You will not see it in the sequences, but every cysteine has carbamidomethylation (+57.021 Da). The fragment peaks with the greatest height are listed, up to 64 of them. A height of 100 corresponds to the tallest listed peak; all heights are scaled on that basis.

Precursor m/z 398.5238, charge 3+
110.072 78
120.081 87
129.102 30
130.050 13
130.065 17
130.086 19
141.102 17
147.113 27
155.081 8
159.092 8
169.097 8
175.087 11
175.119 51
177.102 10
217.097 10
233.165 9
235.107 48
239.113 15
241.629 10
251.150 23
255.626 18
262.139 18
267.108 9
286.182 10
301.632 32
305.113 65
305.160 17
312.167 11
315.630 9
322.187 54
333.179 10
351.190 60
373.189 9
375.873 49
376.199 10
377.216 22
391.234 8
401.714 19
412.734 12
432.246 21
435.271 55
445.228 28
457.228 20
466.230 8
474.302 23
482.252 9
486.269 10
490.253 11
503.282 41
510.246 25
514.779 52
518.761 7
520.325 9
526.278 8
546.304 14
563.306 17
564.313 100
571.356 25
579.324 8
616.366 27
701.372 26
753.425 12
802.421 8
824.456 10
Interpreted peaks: y1 +R at 175.12, y2 +F at 322.19, y3 +I at 435.27, y4 +E at 564.31, y5 +H at 701.37, y5++ at 351.19, y6 +T at 802.42, y6++ at 401.71, y7++ +S at 445.23, y8++ +F at 518.76, b2 +(+42.01)-DF at 305.11, b5++ +STH at 315.63, y2-NH3 at 305.16, y4-H2O at 546.30, y8-NH3++ at 510.25, a1 at 130.05, internal-FS-H2O at 217.10, internal-FS at 235.11, internal-TH at 239.11, internal-HE at 267.11, Imm-H at 110.07, Imm-F at 120.08
Best candidate: (+42.01)-DFSTHEIFR (prob. 0.99)
Modified residues: acetylation on the N-terminus; Precursor error: -1.4 ppm; Bonds covered: 8 of 8; Measured neutral mass: 1192.550 Da; Residues whose order the peaks leave open: none

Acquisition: The sample was obtained from Homo sapiens. Digest: trypsin. Spectra were acquired by HCD fragmentation.